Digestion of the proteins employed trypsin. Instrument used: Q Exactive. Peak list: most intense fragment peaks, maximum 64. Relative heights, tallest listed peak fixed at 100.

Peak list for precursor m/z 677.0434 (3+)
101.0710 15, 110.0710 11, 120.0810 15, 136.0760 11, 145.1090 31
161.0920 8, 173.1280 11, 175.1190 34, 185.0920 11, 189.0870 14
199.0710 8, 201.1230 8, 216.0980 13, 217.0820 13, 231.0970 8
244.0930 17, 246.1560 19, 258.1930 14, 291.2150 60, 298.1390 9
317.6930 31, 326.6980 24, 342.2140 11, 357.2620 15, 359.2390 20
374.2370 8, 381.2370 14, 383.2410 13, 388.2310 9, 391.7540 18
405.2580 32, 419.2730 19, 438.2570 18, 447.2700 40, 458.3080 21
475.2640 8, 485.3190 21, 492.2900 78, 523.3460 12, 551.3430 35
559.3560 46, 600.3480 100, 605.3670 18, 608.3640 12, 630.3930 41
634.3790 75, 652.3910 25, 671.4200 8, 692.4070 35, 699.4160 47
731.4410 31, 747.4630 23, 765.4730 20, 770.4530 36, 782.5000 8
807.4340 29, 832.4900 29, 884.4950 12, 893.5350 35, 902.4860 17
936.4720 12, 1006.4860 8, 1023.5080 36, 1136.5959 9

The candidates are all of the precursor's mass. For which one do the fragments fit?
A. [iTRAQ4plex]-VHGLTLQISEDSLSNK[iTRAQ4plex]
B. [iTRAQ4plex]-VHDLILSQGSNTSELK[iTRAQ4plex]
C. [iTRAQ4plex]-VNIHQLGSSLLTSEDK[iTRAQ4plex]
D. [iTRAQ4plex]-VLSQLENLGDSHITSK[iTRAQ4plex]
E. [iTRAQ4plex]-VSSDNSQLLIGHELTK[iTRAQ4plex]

A; [iTRAQ4plex]-VHGLTLQISEDSLSNK[iTRAQ4plex]. b and y ions with a match: 17 for A, 2 for B, 3 for C, 2 for D and 3 for E.

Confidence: high
Annotation: immonium Q 101.07, immonium H 110.07, tag ion 145.11, int. IS-CO 173.13, int. SE-CO 189.09, int. SE-H2O 199.07, int. IS 201.12, int. SE 217.08, y1 291.22, b5-H2O++ 317.69, b5++ 326.70, b6-H2O++ 374.24, b2 381.24, b6++ 383.24, y2-NH3 388.23, y2 405.26, b3 438.26, b7++ 447.27, y3-NH3 475.26, y3 492.29, a4 523.35, b4 551.34, b5-H2O 634.38, b5 652.39, y5 692.41, b6-H2O 747.46, b6 765.47, y6 807.43, b7 893.54, y7 936.47, y8-NH3 1006.49, y8 1023.51, y9 1136.60